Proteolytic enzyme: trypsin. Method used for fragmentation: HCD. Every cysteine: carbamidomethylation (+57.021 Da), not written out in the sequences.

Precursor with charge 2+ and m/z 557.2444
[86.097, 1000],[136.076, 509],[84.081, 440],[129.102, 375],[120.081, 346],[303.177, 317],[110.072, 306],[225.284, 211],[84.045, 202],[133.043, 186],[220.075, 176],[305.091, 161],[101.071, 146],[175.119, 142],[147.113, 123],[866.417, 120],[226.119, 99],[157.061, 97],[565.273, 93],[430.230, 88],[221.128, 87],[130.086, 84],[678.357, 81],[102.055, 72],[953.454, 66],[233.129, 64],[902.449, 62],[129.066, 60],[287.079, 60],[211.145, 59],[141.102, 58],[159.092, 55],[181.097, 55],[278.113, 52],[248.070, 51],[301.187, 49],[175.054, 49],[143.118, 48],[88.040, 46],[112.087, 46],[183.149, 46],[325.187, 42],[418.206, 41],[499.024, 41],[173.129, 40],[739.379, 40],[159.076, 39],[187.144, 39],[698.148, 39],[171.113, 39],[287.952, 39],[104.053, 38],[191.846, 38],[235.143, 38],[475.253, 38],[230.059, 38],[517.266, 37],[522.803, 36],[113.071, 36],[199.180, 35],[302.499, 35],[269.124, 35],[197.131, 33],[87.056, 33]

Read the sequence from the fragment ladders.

A neutral mass of 1112.474 Da follows from the precursor at m/z 557.2444 with charge 2+.

The y series goes from the C-terminus, and its starting value is water plus a proton (19.018):
y1 175.119: +156.101 = R
y2 303.177: +128.058 = Q
y3 418.206: +115.029 = D
y4 565.273: +147.067 = F
y5 678.357: +113.084 = L/I
y7 866.417: +188.060 = tentatively G + M, or S + T, order unknown
y8 953.454: +87.037 = S
Mass difference, last y ion to MH+: 160.03 = C(+57.02)

b series (read from the N-terminus; start 1.007, a proton):
b2 248.070: +247.063 = tentatively C(+57.02) + S, order unknown
b3 305.091: +57.021 = G

Joining the ladders at b 305.091 and y 678.357: 131.04 = M

Match: CSGMLFDQR, calculated mass 1112.474 Da. These steps cannot tell L from I.

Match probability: 99%
Peak assignments:
84.045 → Q-17 immonium
86.097 → L/I immonium
88.040 → D immonium
101.071 → Q immonium
104.053 → M immonium
112.087 → R-17 immonium
120.081 → F immonium
133.043 → a1
175.119 → y1
220.075 → a2
230.059 → b2-18
248.070 → b2
287.079 → b3-18
303.177 → y2
305.091 → b3
418.206 → y3
565.273 → y4
678.357 → y5
866.417 → y7
953.454 → y8